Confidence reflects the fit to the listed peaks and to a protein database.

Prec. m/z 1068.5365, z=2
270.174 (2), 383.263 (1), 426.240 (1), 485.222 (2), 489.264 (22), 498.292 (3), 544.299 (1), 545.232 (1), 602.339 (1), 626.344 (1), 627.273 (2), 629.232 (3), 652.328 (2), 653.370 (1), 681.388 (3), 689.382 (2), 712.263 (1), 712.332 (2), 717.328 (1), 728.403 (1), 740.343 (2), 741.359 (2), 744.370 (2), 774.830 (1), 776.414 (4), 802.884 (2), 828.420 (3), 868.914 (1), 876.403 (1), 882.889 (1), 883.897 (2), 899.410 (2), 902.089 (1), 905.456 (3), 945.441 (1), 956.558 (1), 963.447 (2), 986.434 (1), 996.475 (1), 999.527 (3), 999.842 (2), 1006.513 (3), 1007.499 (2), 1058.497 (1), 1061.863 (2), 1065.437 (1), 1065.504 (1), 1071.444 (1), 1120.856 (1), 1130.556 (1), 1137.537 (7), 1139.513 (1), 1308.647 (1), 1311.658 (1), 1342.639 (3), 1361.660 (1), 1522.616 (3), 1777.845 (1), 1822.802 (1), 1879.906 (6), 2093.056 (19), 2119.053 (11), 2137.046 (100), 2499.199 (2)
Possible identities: {"IVGLDQMAK(carb)MTESSLPSASK": "90%"}
Molecular formula: C89H154N24O32S2; Calculated mass: 2135.0602 Da; Explained intensity: 23%; Bond coverage: 11 of 19; Protein match: Myosin-11 (Myh11, O08638); Taxon: Mus musculus; Measured neutral mass: 2135.058 Da
Explained peaks:
y5 489.264
y6 +L 602.339
y7 +S 689.382
y8 +S 776.414
y9 +E 905.456
y10 +T 1006.513
y11 +M 1137.537
y12 +K(carb) 1308.647
b4 383.263
b5 +D 498.292
b6 +Q 626.344
b8 +MA 828.420
b9 +K(carb) 999.527
b10 +M 1130.556
y13-18 1361.660
b12-18 1342.639

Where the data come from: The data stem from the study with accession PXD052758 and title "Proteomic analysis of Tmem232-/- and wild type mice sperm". Sample species: Mus musculus. Conditions of this sample: material: sperm from caudal epididymis; time: 8 weeks old; multiplexed genotypes: Tmem232 knockout and wild type. Protein cleavage by trypsin. Data were collected on timsTOF Pro. Charge deconvolution was applied to those fragments whose charge was readable.